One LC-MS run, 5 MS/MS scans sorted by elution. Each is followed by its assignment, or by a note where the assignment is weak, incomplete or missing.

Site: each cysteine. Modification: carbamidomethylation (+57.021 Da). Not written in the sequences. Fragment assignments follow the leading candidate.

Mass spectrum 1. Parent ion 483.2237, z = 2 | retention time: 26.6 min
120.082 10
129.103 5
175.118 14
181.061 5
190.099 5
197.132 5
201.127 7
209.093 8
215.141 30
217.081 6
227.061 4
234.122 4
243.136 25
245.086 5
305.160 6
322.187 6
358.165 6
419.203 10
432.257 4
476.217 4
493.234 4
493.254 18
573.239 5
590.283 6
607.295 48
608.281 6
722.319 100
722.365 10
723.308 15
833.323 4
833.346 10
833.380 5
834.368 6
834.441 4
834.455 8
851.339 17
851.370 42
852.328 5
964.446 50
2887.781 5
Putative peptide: no confident match

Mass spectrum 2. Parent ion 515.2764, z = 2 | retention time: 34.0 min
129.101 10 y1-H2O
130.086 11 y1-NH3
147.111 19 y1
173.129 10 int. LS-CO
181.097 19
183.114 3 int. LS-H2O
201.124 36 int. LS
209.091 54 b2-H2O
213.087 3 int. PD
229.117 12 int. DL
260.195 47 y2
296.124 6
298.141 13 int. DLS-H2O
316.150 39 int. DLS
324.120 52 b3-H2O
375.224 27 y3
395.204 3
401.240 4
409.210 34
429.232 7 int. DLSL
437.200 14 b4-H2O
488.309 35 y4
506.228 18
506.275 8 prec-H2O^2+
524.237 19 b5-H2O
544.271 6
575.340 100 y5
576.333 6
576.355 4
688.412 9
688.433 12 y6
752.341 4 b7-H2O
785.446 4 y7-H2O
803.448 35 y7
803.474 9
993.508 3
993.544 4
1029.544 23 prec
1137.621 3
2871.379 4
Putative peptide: EPDLSLDIK
Probability: 0.99
Other candidates: none
Modifications: none; Explained intensity: 82%

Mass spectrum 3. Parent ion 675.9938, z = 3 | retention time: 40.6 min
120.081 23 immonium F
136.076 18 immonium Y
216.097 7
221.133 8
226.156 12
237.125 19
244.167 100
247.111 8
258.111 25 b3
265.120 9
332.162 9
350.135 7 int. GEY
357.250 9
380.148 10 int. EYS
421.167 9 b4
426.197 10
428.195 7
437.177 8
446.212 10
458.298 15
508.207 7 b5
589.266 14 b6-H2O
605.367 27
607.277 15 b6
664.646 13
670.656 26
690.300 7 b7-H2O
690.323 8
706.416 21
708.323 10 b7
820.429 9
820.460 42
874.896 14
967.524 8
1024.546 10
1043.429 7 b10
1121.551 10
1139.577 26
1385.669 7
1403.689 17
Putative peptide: AGEYSVTYDGFNTFTILK
Probability: 0.90
Other candidates: none
Modifications: none; Explained intensity: 24%

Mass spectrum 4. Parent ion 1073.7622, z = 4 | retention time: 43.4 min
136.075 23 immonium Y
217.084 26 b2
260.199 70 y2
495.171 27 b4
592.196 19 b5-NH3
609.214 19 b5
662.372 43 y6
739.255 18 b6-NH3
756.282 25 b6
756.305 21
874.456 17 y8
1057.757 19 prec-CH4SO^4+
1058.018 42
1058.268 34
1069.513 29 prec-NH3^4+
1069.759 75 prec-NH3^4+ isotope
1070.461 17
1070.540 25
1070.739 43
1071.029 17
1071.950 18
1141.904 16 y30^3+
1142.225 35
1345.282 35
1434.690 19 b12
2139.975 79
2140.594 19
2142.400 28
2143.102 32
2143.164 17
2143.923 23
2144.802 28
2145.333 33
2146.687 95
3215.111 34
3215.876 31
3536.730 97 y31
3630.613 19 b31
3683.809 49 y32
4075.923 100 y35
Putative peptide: TDYDNFLMAHLINEKDGETFQLM[+15.9949]GLYGREPDLSSDIK
Probability: 0.70
Other candidates: TDYDNFLM[+15.9949]AHLINEKDGETFQLMGLYGREPDLSSDIK, 0.20

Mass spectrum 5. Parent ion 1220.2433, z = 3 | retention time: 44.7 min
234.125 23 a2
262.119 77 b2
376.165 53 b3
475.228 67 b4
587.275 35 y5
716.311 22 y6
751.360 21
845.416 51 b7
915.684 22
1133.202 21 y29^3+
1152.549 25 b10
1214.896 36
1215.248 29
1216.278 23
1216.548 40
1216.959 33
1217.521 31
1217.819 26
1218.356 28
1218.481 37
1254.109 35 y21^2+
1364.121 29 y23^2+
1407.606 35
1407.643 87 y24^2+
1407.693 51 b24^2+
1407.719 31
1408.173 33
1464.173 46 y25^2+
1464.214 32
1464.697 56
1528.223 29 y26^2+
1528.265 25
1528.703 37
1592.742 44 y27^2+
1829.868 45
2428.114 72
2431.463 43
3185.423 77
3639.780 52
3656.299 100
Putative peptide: NFNVEQISGYWFSIAEASDEREKIEEHGSMR
Probability: 0.90
Other candidates: none
Modifications: none; Explained intensity: 42%

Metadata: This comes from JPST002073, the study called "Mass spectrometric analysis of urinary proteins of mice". Sample source (organism): Mus musculus. The study identifies urinary proteins that rise when proximal tubular endocytic uptake via megalin is lost. Urine from conditional megalin knockout mice was compared with control mice, and urine from cilastatin-treated C57BL/6J mice with vehicle-treated mice, with four mice per group and two injections per sample. Digestion enzyme: trypsin. The data come from TripleTOF 5600.